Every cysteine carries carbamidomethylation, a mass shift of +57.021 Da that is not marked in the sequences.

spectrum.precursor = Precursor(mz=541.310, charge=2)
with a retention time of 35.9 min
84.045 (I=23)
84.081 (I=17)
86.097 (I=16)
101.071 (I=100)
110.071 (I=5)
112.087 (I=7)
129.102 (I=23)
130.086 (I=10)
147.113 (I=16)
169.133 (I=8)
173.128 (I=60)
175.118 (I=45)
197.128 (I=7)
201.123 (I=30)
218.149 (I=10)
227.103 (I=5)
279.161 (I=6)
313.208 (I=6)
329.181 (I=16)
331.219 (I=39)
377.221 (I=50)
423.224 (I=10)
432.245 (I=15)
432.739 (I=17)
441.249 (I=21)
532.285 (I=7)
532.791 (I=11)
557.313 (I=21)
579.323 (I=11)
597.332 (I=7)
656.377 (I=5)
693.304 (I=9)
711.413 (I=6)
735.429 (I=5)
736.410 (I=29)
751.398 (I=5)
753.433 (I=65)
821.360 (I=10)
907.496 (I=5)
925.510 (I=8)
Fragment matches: 175.118 y1 +R | 331.219 y2 +R | 557.313 y4 +PE | 279.161 y4²⁺ | 656.377 y5 +V | 753.433 y6 +P | 377.221 y6²⁺ | 441.249 y7²⁺ +Q | 201.123 b2 +SL | 329.181 b3 +Q | 751.398 b7 | 907.496 b8 +R | 313.208 y2-H2O | 735.429 y6-H2O | 736.410 y6-NH3 | 432.245 y7-H2O²⁺ | 432.739 y7-NH3²⁺ | 173.128 a2 | 532.791 precursor-NH3²⁺ | 169.133 int. PV-CO | 197.128 int. PV | 227.103 int. PE | 423.224 int. PVPE | 579.323 int. PVPER | 84.045 imm(E-H2O) | 86.097 imm(L/I) | 101.071 imm(Q) | 112.087 imm(R-NH3)
Assignment: SLQPVPERR 99%
Mods: none
Formula: C46H80N16O14
Intensity explained: 83%
Bond coverage: 6 of 8
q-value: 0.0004
Protein match: Xaa-Pro aminopeptidase 3 (XPNPEP3, Q9NQH7)
Residues: 32-40
Organism: Homo sapiens
Peptide ends: one end was not made by the enzyme
Order not fixed by the main ion series: S1-L2, P6-E7

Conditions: Species in the dataset: Homo sapiens and Mus musculus. The proteins were cleaved with trypsin. The instrument used was Q Exactive.